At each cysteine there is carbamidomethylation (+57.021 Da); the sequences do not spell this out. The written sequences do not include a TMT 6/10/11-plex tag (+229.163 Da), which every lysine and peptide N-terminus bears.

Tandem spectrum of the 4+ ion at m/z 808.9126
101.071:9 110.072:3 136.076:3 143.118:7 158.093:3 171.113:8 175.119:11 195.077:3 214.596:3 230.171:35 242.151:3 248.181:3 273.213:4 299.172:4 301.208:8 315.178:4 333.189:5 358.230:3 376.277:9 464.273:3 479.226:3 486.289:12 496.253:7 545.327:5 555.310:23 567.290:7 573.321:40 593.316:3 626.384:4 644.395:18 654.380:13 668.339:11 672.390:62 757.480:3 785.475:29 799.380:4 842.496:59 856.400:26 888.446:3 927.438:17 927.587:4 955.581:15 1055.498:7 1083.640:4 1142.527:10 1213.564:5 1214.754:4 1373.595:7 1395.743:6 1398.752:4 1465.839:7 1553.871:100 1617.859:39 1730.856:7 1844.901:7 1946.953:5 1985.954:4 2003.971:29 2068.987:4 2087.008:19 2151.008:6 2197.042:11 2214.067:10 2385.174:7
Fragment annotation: 175.119 y1 +R; 333.189 y3 +GT; 496.253 y4 +Y; 567.290 y5 +A; 668.339 y6 +T; 799.380 y7 +M; 856.400 y8 +G; 927.438 y9 +A; 1055.498 y10 +Q; 1142.527 y11 +S; 1213.564 y12 +A; 1373.595 y13 +C; 1730.856 y14 +K; 1844.901 y15 +N; 301.208 b1 +A; 358.230 b2 +G; 486.289 b3 +Q; 573.321 b4 +S; 672.390 b5 +V; 785.475 b6 +I; 842.496 b7 +G; 955.581 b8 +L; 1083.640 b9 +Q; 158.093 y1-17; 315.178 y3-18; 479.226 y4-17; 1985.954 y17-17; 2214.067 y19-64; 555.310 b4-18; 654.380 b5-18; 273.213 a1; 545.327 a4; 644.395 a5; 757.480 a6; 927.587 a8; 143.118 internal-IG-28; 171.113 internal-IG; 242.151 internal-LQ; 299.172 internal-GLQ; 101.071 Q immonium; 136.076 Y immonium; 230.171 tag ion
Best hit: AGQSVIGLQM[+15.9949]GTNKCASQAGMTAYGTR
Match confidence: near certain
Modifications: oxidation on M10 | Chemical formula: C128[13C]8H228N38[15N]2O44S3 | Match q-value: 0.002 | Protein's organism: Homo sapiens | Residues whose order the peaks leave open: M10-T12, G25-T26

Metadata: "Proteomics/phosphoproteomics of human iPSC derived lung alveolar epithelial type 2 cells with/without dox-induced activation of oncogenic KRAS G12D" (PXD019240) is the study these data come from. The sample material stems from Homo sapiens. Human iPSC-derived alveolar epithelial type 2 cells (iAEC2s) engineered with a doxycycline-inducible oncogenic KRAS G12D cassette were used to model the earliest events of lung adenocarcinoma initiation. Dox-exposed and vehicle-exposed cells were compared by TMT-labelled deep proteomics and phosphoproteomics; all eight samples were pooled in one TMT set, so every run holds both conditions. Peptides were produced with trypsin as the protease. The measurements were made on Q Exactive HF-X. Multiply charged fragments may be listed at their singly charged m/z, since the data were charge-deconvoluted.